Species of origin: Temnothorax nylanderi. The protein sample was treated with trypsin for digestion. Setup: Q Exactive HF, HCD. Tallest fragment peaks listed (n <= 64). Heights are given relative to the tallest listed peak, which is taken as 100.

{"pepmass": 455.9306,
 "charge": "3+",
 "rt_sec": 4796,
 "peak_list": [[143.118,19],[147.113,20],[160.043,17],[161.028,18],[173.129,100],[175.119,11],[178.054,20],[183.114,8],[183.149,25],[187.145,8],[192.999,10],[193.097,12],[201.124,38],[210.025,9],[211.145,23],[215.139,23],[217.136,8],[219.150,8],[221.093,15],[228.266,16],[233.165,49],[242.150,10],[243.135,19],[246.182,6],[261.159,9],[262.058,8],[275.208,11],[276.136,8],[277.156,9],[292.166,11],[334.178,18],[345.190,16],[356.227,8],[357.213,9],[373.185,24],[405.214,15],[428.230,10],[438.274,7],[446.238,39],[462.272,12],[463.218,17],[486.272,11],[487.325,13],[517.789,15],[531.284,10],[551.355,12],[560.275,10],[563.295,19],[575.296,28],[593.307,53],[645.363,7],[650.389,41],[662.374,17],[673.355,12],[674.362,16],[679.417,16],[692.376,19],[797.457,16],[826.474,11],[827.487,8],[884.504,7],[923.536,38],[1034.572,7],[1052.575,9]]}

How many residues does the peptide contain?
11 residues.

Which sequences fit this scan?
LSIEPFQIYKK
Confidence: high, 99%

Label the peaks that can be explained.
147.113 [y1], 275.208 [y2], 438.274 [y3], 551.355 [y4], 679.417 [y5], 826.474 [y6], 923.536 [y7], 462.272 [y7²⁺], 1052.575 [y8], 201.124 [b2], 1034.572 [y8-H2O], 517.789 [y8-H2O²⁺], 183.114 [b2-H2O], 173.129 [a2], 373.185 [internal PFQ], 405.214 [internal QIY], 486.272 [internal PFQI]

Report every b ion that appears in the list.
b2.

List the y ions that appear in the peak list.
y1, y2, y3, y4, y5, y6, y7 and y8.